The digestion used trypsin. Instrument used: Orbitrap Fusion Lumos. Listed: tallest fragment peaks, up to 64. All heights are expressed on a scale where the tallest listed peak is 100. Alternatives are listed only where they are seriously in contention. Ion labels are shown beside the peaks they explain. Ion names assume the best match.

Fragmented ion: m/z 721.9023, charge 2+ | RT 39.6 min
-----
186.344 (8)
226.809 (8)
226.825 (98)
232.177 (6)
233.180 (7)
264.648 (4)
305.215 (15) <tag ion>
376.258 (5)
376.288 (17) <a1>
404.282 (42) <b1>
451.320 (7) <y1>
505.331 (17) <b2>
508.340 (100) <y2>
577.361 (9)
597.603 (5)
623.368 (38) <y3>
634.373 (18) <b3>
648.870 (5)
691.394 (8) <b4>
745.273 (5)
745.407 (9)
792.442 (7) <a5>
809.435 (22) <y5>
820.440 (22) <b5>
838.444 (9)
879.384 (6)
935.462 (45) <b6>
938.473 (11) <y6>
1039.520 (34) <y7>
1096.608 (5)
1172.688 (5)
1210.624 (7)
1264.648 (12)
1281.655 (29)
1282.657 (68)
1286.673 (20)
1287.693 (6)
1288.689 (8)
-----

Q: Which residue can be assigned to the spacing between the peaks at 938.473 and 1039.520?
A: The gap equals 101.047 and corresponds to threonine (T), which has a residue mass of 101.048.

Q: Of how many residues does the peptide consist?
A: 8 residues.

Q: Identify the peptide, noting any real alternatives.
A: [TMTpro]-VTEGEN[Deamidated]GK[TMTpro]
Reliability: 0.99
Next best: none

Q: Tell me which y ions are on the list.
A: y1, y2, y3, y5, y6 and y7.

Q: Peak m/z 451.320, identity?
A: Assignment for m/z 451.320: y1, i.e. the last residue (K), charge 1+.